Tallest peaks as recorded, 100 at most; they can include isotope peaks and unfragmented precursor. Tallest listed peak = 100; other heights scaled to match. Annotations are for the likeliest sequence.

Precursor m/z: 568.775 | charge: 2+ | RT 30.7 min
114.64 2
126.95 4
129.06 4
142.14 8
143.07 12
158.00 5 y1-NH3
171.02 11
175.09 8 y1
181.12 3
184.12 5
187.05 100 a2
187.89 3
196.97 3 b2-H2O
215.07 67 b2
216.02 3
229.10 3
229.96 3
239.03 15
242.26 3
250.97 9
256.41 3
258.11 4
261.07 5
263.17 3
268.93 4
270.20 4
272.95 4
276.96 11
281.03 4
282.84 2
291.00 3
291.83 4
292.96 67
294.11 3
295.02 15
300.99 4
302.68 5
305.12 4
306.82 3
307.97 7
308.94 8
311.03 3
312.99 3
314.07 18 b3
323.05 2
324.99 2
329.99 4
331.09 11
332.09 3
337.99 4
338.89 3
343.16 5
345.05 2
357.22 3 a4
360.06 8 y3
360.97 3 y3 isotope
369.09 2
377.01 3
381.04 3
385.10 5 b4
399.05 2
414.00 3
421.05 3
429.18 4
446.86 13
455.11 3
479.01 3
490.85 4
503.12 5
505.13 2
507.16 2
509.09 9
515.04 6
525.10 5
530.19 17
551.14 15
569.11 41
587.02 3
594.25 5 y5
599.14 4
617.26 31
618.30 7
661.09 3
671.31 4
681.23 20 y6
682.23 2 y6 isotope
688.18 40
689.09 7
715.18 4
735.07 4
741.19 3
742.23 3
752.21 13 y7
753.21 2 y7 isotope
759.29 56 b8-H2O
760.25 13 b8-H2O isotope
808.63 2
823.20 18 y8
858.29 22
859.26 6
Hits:
  DVVAASM[Oxidation]SNAR | 0.99
Molecular formula: C44H77N15O18S
Calculated monoisotopic mass: 1135.5292 Da
Intensity explained: 37%
Backbone bonds with an ion: 7 of 10
Protein: Uncharacterized protein ORF70 (ORF70, F1D192)
Residues: 33-43
Precursor neutral mass: 1135.535 Da
Order not shown by the fragments: D1-V2, M7-S8, N9-A10

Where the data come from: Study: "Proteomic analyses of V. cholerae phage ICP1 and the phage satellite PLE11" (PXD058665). Organisms in this study: Vibrio cholerae O1 biovar El Tor str. N16961 and Vibrio phage ICP1_2006_E. Experimental condition: strain: ICP1_2006_Dha_E deltaCRISPR deltacas2-3; material: purified ICP1 virions; genotype: PLE-negative host; treatment: infection with ICP1_2006_Dha_E deltaCRISPR deltacas2-3 at MOI 2.5. Digested with trypsin. Acquisition: HCD on Orbitrap Fusion Lumos. Fragment masses are of low resolution, good to about 0.5 m/z.